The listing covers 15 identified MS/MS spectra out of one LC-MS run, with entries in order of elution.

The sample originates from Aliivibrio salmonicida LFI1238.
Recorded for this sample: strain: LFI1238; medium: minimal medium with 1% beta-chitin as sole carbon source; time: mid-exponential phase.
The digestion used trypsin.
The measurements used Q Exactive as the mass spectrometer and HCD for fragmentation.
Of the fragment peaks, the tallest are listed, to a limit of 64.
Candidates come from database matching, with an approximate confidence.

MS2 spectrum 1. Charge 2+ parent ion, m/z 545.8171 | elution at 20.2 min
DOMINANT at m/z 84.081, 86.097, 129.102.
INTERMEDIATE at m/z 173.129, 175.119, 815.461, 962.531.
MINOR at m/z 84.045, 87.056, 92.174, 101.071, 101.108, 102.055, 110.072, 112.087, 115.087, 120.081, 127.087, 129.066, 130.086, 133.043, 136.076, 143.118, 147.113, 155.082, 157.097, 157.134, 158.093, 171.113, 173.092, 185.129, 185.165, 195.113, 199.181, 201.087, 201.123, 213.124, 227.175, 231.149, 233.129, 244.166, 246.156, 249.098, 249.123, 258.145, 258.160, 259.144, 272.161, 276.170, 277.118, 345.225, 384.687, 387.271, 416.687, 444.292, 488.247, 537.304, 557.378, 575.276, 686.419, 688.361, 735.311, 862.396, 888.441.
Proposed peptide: KFEELVVAR
Estimated probability: 0.99
Chemical formula: C50H83N13O14 | Order not fixed by the main ion series: none
Identified fragments: Imm-E-H2O (84.045); Imm-K-NH3 (84.081); Imm-L/I (86.097); a1 (101.108); Imm-E (102.055); Imm-R-NH3 (112.087); Imm-F (120.081); y1-NH3 (158.093); y1 (175.119); y2 (246.156); b2-H2O (258.160); b2-NH3 (259.144); b2 (276.170); y3 (345.225); y4 (444.292); prec-NH3(2+) (537.304); y5 (557.378); y6 (686.419); y7 (815.461); y8 (962.531)

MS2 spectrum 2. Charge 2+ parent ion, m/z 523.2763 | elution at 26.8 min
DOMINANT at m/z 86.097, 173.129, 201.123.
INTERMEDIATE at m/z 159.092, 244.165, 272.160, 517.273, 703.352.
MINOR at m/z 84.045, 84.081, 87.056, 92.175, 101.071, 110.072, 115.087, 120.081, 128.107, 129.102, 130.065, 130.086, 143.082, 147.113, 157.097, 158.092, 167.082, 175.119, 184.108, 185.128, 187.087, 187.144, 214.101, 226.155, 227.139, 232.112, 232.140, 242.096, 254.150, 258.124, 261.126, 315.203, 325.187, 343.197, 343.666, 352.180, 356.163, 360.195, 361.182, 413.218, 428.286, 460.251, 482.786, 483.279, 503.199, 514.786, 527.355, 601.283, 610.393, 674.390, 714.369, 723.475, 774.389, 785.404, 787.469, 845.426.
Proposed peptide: SLAAWGVEGR
Estimated probability: 0.99
Chemical formula: C46H72N14O14 | Order not fixed by the main ion series: S1-L2
Identified fragments: Imm-E-H2O (84.045); Imm-L/I (86.097); internal AA-CO (115.087); internal GV-CO (129.102); internal AA (143.082); internal GV (157.097); y1-NH3 (158.092); Imm-W (159.092); a2 (173.129); y1 (175.119); internal LA (185.128); b2 (201.123); y2 (232.140); a3 (244.165); b3-H2O (254.150); internal AW (258.124); b3 (272.160); b4-H2O (325.187); b4 (343.197); y6-NH3(2+) (343.666); y6(2+) (352.180); y3 (361.182); y4 (460.251); y5 (517.273); y6 (703.352); y7 (774.389); y8 (845.426)
Further peaks fit a co-eluting peptide: QMIM[Oxidation]VLAPK/2 at m/z 523.79, with y1 (147.113); y3 (315.203); y4 (428.286); y5 (527.355); y6 (674.390); y7 (787.469)

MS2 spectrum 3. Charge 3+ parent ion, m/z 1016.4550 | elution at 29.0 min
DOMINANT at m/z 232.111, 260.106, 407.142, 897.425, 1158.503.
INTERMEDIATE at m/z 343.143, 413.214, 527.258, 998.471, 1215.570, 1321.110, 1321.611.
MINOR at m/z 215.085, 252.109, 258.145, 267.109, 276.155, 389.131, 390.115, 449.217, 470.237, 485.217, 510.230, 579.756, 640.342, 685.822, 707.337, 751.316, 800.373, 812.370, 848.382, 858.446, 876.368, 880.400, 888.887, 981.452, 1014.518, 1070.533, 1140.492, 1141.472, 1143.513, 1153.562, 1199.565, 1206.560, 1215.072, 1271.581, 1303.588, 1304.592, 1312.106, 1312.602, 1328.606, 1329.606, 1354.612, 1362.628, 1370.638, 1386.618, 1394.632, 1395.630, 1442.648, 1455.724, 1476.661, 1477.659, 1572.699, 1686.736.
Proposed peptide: C[Carbamidomethyl]VM[Oxidation]PDTRPGIAFDENGIC[Carbamidomethyl]TPC[Carbamidomethyl]LNHEK
Estimated probability: 0.99
Chemical formula: C126H199N37O43S4 | Order not fixed by the main ion series: C1-V2, P4-D5, T6-R7, P8-D13, E25-K26
Identified fragments: a2 (232.111); internal NH (252.109); y2-H2O (258.145); b2 (260.106); internal HE (267.109); y2 (276.155); b3-CH4SO (343.143); b3-H2O (389.131); b3 (407.142); y3 (413.214); y7(2+) (449.217); internal PDTR (470.237); internal PC[Carbamidomethyl]LN (485.217); y4-NH3 (510.230); y4 (527.258); y9(2+) (579.756); y5 (640.342); internal PC[Carbamidomethyl]LNHE (751.316); y6 (800.373); b7-CH4SO (812.370); b7 (876.368); y7-NH3 (880.400); b16(2+) (888.887); y7 (897.425); y8-NH3 (981.452); y8 (998.471); y9-H2O (1140.492); y9-NH3 (1141.472); y9 (1158.503); y21-NH3(2+) (1206.560); y21(2+) (1215.072); y21(2+) 13C (1215.570); y10 (1271.581); y23-H2O(2+) (1312.106); y23-NH3(2+) (1312.602); y23(2+) (1321.110); y23(2+) 13C (1321.611); y11 (1328.606); y11 13C (1329.606); y24-CH4SO(2+) (1362.628); y24(2+) (1394.632); y12 (1442.648); b13 (1476.661)

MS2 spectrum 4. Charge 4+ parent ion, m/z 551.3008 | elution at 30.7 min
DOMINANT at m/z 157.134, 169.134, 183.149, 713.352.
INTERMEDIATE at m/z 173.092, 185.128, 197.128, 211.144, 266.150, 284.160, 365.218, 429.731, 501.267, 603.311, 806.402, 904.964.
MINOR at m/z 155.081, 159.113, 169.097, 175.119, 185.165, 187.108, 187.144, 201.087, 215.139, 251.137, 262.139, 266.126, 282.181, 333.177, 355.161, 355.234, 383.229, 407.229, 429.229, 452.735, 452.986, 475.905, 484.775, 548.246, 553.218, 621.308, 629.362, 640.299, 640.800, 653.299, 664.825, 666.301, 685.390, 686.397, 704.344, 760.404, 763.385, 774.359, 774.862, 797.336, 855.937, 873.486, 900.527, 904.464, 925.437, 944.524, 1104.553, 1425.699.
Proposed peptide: ALPLPVSVPSHC[Carbamidomethyl]ALMKPAADK
Estimated probability: 0.99
Chemical formula: C98H164N26O27S2 | Order not fixed by the main ion series: A1-L2, S7-V8, P17-A18, D20-K21
Identified fragments: a2 (157.134); internal VS-CO (159.113); internal PA (169.097); internal PV-CO (169.134); internal LP-CO (183.149); b2 (185.128); internal VS (187.108); internal PV (197.128); internal LP (211.144); y5(2+) (251.137); y2 (262.139); internal PVS-H2O (266.150); b3 (282.181); internal PVS (284.160); y3 (333.177); internal PAAD (355.161); internal PVSV (383.229); y13(3+) (475.905); y5 (501.267); internal PSHC[Carbamidomethyl]A (553.218); y17(3+) (603.311); y11(2+) (621.308); y6 (629.362); y12(2+) (664.825); internal PSHC[Carbamidomethyl]AL (666.301); y13-H2O(2+) (704.344); y13(2+) (713.352); y7 (760.404); y15(2+) (806.402); y16(2+) (855.937); y8 (873.486); y17(2+) (904.464); y17(2+) 13C (904.964); y9 (944.524); y10 (1104.553); y13 (1425.699)

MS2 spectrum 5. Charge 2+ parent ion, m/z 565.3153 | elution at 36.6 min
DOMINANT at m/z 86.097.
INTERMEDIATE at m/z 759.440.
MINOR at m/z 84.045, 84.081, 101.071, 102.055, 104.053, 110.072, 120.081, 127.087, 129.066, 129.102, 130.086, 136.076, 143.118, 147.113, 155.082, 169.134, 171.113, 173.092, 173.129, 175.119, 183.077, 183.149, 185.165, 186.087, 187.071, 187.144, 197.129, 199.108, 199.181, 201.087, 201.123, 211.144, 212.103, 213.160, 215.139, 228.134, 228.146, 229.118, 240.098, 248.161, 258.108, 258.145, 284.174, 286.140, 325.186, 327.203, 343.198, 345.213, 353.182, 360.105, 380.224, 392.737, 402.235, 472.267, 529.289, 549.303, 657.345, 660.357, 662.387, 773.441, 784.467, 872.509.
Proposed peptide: EAGLPIFGPTK
Estimated probability: 0.99
Chemical formula: C53H84N12O15 | Order not fixed by the main ion series: E1-A2
Identified fragments: Imm-E-H2O (84.045); Imm-K-NH3 (84.081); Imm-L/I (86.097); internal AG-CO (101.071); a1 (102.055); Imm-F (120.081); internal GP-CO (127.087); internal AG (129.066); y1-H2O (129.102); y1-NH3 (130.086); internal GL-CO (143.118); y1 (147.113); internal GP (155.082); internal GL (171.113); a2 (173.092); b2-H2O (183.077); internal LP-CO (183.149); internal PT (199.108); b2 (201.087); internal LP (211.144); b3-H2O (240.098); y2 (248.161); b3 (258.108); y3-H2O (327.203); y3 (345.213); b4-H2O (353.182); y7(2+) (380.224); y4 (402.235); y5 (549.303); y6 (662.387); y7 (759.440)

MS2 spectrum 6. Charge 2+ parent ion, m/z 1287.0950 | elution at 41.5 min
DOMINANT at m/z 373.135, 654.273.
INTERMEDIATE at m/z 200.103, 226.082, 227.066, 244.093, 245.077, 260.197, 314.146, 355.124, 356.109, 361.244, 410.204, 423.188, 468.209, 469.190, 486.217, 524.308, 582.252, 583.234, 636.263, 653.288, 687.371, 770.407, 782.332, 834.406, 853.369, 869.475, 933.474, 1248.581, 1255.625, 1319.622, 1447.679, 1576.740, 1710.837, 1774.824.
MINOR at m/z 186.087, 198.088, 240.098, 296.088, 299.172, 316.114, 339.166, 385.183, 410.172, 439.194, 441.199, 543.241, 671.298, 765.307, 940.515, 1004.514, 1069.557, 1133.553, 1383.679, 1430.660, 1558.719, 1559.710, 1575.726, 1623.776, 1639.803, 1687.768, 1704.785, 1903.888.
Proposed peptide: QDELNAQAQQQADEAVM[Oxidation]YYTLK
Estimated probability: 0.99
Chemical formula: C109H169N29O41S | Order not fixed by the main ion series: Q1-D2, N5-A6, A8-Q9, L21-K22
Identified fragments: internal NA (186.087); internal AQ (200.103); b2-H2O (226.082); b2-NH3 (227.066); b2 (244.093); internal DE (245.077); y2 (260.197); internal LNA (299.172); internal NAQ (314.146); internal ADE (316.114); b3-H2O (355.124); b3-NH3 (356.109); y3 (361.244); b3 (373.135); internal QQQ (385.183); internal VM[Oxidation]Y (410.172); b4-H2O (468.209); b4-NH3 (469.190); b4 (486.217); y4 (524.308); b5-H2O (582.252); b5-NH3 (583.234); b6-H2O (653.288); b6-NH3 (654.273); b6 (671.298); y5 (687.371); y6-CH4SO (770.407); b7-NH3 (782.332); y6 (834.406); b8-NH3 (853.369); y7-CH4SO (869.475); y7 (933.474); y8-CH4SO (940.515); y8 (1004.514); y9-CH4SO (1069.557); y9 (1133.553); y10 (1248.581); y11-CH4SO (1255.625); y11 (1319.622); y12-CH4SO (1383.679); y12-NH3 (1430.660); y12 (1447.679); y13-NH3 (1558.719); y13-NH3 13C (1559.710); y13 (1575.726); y13 13C (1576.740); y14-CH4SO (1639.803); y15-CH4SO (1710.837); y15 (1774.824)

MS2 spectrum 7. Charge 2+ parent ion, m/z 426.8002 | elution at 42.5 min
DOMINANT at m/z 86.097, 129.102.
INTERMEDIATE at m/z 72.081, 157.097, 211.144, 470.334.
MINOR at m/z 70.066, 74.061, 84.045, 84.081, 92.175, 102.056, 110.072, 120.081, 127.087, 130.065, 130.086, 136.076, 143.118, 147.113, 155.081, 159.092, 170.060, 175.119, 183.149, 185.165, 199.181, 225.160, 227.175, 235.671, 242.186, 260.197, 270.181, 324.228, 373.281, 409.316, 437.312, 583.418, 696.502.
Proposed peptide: GVLLPLLK
Estimated probability: 0.99
Chemical formula: C42H77N9O9 | Order not fixed by the main ion series: G1-V2
Identified fragments: Imm-P (70.066); Imm-V (72.081); Imm-K-NH3 (84.081); Imm-L/I (86.097); a2 (129.102); y1-NH3 (130.086); y1 (147.113); b2 (157.097); internal LP-CO (183.149); internal LL-CO (199.181); internal LP (211.144); internal LL (227.175); y4(2+) (235.671); a3 (242.186); y2 (260.197); b3 (270.181); internal LLP (324.228); y3 (373.281); internal LLPL (437.312); y4 (470.334); y5 (583.418); y6 (696.502)

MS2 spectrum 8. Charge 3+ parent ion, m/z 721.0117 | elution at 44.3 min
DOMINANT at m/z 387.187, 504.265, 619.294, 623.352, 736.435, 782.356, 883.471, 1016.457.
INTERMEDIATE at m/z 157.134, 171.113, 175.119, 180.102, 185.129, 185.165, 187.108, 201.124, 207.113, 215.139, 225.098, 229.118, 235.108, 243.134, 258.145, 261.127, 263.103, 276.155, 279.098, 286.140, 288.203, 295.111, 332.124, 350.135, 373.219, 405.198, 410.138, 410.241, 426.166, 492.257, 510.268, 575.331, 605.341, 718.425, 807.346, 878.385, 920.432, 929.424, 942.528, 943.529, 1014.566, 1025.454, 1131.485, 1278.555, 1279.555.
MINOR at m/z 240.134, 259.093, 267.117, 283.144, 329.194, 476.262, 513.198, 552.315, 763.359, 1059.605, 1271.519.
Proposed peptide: ALSHTLLM[Oxidation]FDSFYDVEEK
Estimated probability: 0.99
Chemical formula: C98H145N21O32S | Order not fixed by the main ion series: A1-L2, S3-T5, E17-K18
Identified fragments: a2 (157.134); b2 (185.129); internal LS (201.124); internal SF-CO (207.113); internal TL (215.139); internal SH (225.098); internal VE (229.118); internal SF (235.108); y2-H2O (258.145); internal EE (259.093); internal LM[Oxidation] (261.127); internal FD (263.103); internal M[Oxidation]F-CO (267.117); y2 (276.155); internal YD (279.098); internal M[Oxidation]F (295.111); internal FDS-H2O (332.124); internal FDS (350.135); y3-H2O (387.187); y3 (405.198); internal M[Oxidation]FD (410.138); internal FYD (426.166); b5-H2O (492.257); y4 (504.265); b5 (510.268); internal DSFY (513.198); b6-H2O (605.341); y5 (619.294); b6 (623.352); b7-H2O (718.425); b7 (736.435); y6 (782.356); b8 (883.471); y7 (929.424); y8 (1016.457); y9 (1131.485); y10 (1278.555); y10 13C (1279.555)

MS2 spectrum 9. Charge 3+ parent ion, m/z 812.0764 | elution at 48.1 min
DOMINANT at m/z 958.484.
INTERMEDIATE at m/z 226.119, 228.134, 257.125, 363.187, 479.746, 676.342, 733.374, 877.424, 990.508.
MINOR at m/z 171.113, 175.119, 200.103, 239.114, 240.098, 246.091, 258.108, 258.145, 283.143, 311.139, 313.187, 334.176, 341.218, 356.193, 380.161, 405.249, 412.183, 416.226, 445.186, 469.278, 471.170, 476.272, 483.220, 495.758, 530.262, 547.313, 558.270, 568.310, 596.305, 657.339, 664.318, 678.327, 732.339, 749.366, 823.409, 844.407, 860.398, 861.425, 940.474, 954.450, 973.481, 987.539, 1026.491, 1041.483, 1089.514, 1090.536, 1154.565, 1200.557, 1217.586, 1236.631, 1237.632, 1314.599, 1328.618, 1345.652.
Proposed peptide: IGYVNMAQIVQQMPQGEAISEK
Estimated probability: 0.99
Chemical formula: C105H172N28O34S2 | Order not fixed by the main ion series: I1-G2, V4-M6, Q12-M13, G16-E17, S20-K22
Identified fragments: b2 (171.113); internal AQ (200.103); internal PQ (226.119); internal VQ (228.134); internal GEA-H2O (240.098); internal NM (246.091); internal QQ (257.125); internal GEA (258.108); y2-H2O (258.145); internal PQG (283.143); internal AQI (313.187); b3 (334.176); internal QIV (341.218); internal VQQ (356.193); y3 (363.187); internal PQGE (412.183); internal NMAQ (445.186); internal QIVQ (469.278); y4 (476.272); y9(2+) (479.746); internal PQGEA (483.220); b5-NH3 (530.262); y5 (547.313); internal PQGEAI (596.305); y12-H2O(2+) (664.318); b6 (678.327); b7-NH3 (732.339); y7 (733.374); b7 (749.366); y8-NH3 (844.407); b8-NH3 (860.398); y8 (861.425); b8 (877.424); y9-H2O (940.474); y9 (958.484); b9-NH3 (973.481); b9 (990.508); y11-NH3 (1200.557); y11 (1217.586); y12-NH3 (1328.618); y12 (1345.652)
Further peaks fit a co-eluting peptide: FYC[Carbamidomethyl]LSMFPYPSGR/2 at m/z 812.87, with y1 (175.119); b2 (311.139); y4 (416.226); b3 (471.170); y6 (676.342); y7 (823.409); y8 (954.450); y9 (1041.483); y10 (1154.565); y11 (1314.599)

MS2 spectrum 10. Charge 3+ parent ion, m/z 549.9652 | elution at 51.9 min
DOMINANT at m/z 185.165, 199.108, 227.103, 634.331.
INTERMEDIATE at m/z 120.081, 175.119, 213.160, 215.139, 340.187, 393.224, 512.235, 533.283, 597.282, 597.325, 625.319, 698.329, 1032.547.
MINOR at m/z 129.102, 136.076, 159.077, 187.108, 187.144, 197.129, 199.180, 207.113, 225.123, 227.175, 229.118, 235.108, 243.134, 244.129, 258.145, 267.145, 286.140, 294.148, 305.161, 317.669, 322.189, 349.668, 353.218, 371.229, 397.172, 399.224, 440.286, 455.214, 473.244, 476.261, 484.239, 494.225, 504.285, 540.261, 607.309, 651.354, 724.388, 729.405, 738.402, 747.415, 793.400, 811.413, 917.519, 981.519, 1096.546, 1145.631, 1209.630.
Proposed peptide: ELLDVELGQFPIM[Oxidation]K
Estimated probability: 0.90
Chemical formula: C75H122N16O23S | Order not fixed by the main ion series: E1-L2, L3-Q9, P11-I12, M13-K14
Identified fragments: Imm-F (120.081); y1-H2O (129.102); a2 (215.139); b2-H2O (225.123); b2 (243.134); y4-NH3(2+) (244.129); y2 (294.148); y5-NH3(2+) (317.669); y4-CH4SO (440.286); y4 (504.285); y5-NH3 (634.331); y5 (651.354)

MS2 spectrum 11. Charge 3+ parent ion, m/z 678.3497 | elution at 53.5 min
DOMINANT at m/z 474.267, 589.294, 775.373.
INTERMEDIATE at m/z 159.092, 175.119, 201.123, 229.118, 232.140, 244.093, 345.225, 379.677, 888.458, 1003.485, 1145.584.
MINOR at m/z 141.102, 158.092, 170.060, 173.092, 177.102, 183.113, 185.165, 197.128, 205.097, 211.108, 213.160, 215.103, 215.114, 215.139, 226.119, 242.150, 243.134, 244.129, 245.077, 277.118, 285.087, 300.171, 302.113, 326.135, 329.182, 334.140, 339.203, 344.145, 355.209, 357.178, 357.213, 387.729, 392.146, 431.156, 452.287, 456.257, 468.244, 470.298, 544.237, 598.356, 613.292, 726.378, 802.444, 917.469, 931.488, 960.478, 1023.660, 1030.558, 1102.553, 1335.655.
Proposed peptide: LDKLQGFEVDLWDEIGR
Estimated probability: 0.99
Chemical formula: C92H141N23O29 | Order not fixed by the main ion series: G6-F7
Identified fragments: y1-NH3 (158.092); Imm-W (159.092); y1 (175.119); internal GF-CO (177.102); a2 (201.123); internal GF (205.097); b2-H2O (211.108); internal VD (215.103); y2-NH3 (215.114); internal EI-CO (215.139); b2 (229.118); y2 (232.140); internal LQ (242.150); internal EI (243.134); internal DK (244.129); internal DE (245.077); internal FE (277.118); internal LW (300.171); internal WD (302.113); internal EVD-H2O (326.135); internal GFE (334.140); b3-H2O (339.203); internal EVD (344.145); y3 (345.225); b3 (357.213); y6-NH3(2+) (379.677); internal WDE (431.156); b4-H2O (452.287); y4-H2O (456.257); b4 (470.298); y4 (474.267); internal LWDE (544.237); y5 (589.294); b5 (598.356); y6 (775.373); b7 (802.444); y7 (888.458); b8 (931.488); y16(2+) (960.478); y8 (1003.485); b9 (1030.558); y9 (1102.553); b10 (1145.584)

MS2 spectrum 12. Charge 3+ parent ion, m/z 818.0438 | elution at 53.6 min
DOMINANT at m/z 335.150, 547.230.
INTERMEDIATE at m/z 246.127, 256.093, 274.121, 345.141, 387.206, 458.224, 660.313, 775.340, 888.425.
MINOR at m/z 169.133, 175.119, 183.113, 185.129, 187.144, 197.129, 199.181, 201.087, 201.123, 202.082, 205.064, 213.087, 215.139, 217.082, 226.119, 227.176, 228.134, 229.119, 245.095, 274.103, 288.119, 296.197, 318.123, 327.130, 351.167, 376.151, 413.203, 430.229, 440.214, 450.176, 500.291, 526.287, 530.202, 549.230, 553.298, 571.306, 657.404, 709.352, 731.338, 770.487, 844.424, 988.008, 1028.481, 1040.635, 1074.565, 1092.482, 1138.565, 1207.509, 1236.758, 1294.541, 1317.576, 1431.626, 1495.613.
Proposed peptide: GSEAIIC[Carbamidomethyl]LINSSDGM[Oxidation]IDLPDC[Carbamidomethyl]R
Estimated probability: 0.99
Chemical formula: C99H166N28O38S3 | Order not fixed by the main ion series: G1-E3, N10-S11, G14-M15
Identified fragments: y1 (175.119); internal AI (185.129); internal II-CO (199.181); internal EA (201.087); internal ID-CO (201.123); internal NS (202.082); internal GM[Oxidation] (205.064); internal PD (213.087); internal SE (217.082); internal II (227.176); internal IN (228.134); internal ID (229.119); b3-H2O (256.093); b3 (274.103); y4(2+) (274.121); internal SEA (288.119); y2-NH3 (318.123); b4-H2O (327.130); y2 (335.150); b4 (345.141); internal M[Oxidation]ID (376.151); internal IIC[Carbamidomethyl] (387.206); a5 (430.229); b5-H2O (440.214); y3 (450.176); b5 (458.224); internal IIC[Carbamidomethyl]L (500.291); y4-NH3 (530.202); y4 (547.230); b6-H2O (553.298); b6 (571.306); y5 (660.313); b7 (731.338); y6 (775.340); b8 (844.424); y7 (888.425); y9-CH4SO (1028.481); y9 (1092.482); y10 (1207.509); y11 (1294.541); y12-CH4SO (1317.576); y13-CH4SO (1431.626); y13 (1495.613)

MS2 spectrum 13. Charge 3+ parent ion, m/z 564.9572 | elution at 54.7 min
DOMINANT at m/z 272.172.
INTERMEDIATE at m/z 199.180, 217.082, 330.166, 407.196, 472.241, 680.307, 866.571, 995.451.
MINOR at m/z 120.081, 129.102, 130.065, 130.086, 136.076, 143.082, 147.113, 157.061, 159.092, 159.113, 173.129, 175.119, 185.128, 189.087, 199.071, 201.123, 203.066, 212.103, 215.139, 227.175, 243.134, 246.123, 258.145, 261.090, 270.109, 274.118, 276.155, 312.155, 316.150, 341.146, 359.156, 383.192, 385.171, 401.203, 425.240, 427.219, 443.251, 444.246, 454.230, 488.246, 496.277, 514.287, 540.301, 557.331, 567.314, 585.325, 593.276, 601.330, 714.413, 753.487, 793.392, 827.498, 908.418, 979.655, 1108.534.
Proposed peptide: AASELLISDLSWMEK
Estimated probability: 0.99
Chemical formula: C75H121N17O25S | Order not fixed by the main ion series: S3-E4
Identified fragments: y1-H2O (129.102); y1-NH3 (130.086); b2 (143.082); y1 (147.113); Imm-W (159.092); b3-H2O (212.103); y2-H2O (258.145); y2 (276.155); internal SEL-H2O (312.155); internal ISD (316.150); internal SEL (330.166); b4-H2O (341.146); b4 (359.156); internal ASEL (401.203); y3 (407.196); internal SELL (443.251); a5 (444.246); b5-H2O (454.230); b5 (472.241); a6 (557.331); b6-H2O (567.314); b6 (585.325); y4 (593.276); y5 (680.307); y6 (793.392); y7 (908.418); y8 (995.451); y9 (1108.534)
Further peaks fit a co-eluting peptide: KVIILEGILLLTDPR/3 at m/z 565.03, with y1 (175.119); y2 (272.172); y4 (488.246); y5 (601.330); y6 (714.413); b7 (753.487); y7 (827.498); b8 (866.571); b9 (979.655)

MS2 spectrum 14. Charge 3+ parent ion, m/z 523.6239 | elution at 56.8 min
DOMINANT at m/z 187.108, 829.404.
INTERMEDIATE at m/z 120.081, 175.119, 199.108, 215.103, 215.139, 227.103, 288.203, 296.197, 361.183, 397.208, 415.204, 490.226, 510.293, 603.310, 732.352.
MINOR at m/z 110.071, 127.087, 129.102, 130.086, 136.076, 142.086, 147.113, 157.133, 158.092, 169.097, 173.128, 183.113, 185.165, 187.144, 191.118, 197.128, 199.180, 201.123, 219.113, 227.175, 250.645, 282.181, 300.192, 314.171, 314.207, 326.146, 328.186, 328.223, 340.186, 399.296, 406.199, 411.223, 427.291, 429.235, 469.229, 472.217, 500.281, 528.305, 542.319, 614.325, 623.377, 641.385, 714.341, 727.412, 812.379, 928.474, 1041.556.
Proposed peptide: DVVTLIVPELEGER
Estimated probability: 0.99
Chemical formula: C69H117N17O24 | Order not fixed by the main ion series: T4-L5, G12-E13
Identified fragments: y1-NH3 (158.092); internal VT-CO (173.128); y1 (175.119); internal VT-H2O (183.113); a2 (187.108); internal TL-CO (187.144); internal VP (197.128); internal PE-CO (199.108); internal LI-CO (199.180); internal VT (201.123); b2 (215.103); internal TL (215.139); internal PE (227.103); internal LI (227.175); internal VVT-H2O (282.181); internal VTL-H2O (296.197); internal VVT (300.192); b3 (314.171); internal VTL (314.207); internal TLI (328.223); internal PEL (340.186); y3 (361.183); b4-H2O (397.208); y7-H2O(2+) (406.199); y7(2+) (415.204); internal VTLI (427.291); internal PELE (469.229); y4-H2O (472.217); y4 (490.226); b5-H2O (510.293); b5 (528.305); y5 (603.310); b6-H2O (623.377); b6 (641.385); y6-H2O (714.341); y13(2+) (727.412); y6 (732.352); y7-NH3 (812.379); y7 (829.404); y8 (928.474); y9 (1041.556)

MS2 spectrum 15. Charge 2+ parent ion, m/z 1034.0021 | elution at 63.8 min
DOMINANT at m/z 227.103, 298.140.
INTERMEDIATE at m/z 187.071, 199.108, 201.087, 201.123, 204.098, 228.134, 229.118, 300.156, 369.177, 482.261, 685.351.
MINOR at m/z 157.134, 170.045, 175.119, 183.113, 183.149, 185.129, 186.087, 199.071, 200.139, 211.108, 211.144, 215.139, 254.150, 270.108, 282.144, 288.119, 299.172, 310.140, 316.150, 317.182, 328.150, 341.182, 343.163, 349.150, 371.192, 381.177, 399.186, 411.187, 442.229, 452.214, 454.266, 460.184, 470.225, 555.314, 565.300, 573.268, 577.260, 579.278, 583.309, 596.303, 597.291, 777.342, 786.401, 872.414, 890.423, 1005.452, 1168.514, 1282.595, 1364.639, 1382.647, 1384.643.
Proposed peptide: EVAESFNLDYITPEAALNA
Estimated probability: 0.99
Chemical formula: C92H139N21O33 | Order not fixed by the main ion series: E1-V2, E4-N7, P13-A16, N18-A19
Identified fragments: y2-H2O (186.087); y2-NH3 (187.071); a2 (201.123); y2 (204.098); b2-H2O (211.108); b2 (229.118); internal AES-H2O (270.108); b3-H2O (282.144); internal AES (288.119); internal PEA (298.140); y3-H2O (299.172); b3 (300.156); internal TPE-H2O (310.140); y3 (317.182); internal TPE (328.150); internal NLD (343.163); internal SFN (349.150); internal PEAA (369.177); y4-NH3 (371.192); internal TPEA (399.186); b4-H2O (411.187); y5-NH3 (442.229); internal PEAAL (482.261); internal PEAALN (596.303); y7 (685.351); b7 (777.342); y8 (786.401); b8-H2O (872.414); b8 (890.423); b9 (1005.452); b10 (1168.514); b12-H2O (1364.639); b12 (1382.647)